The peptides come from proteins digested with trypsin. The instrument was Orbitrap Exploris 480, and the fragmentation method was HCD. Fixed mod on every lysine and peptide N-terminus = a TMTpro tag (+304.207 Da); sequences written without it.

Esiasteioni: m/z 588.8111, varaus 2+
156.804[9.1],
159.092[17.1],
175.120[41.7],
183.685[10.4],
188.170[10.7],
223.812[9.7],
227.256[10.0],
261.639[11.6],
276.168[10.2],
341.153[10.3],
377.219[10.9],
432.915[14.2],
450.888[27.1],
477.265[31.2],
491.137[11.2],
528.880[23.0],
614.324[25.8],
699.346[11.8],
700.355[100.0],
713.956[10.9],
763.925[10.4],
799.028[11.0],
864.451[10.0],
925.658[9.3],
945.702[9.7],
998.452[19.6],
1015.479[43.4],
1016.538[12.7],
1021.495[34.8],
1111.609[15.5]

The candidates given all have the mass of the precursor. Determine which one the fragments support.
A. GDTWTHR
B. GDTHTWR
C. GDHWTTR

Best fit: C

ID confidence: 0.95
Ion assignments:
700.36,y5+
175.12,y1+
477.27,b2+
614.32,b3+
159.09,imm W
377.22,y3+
276.17,y2+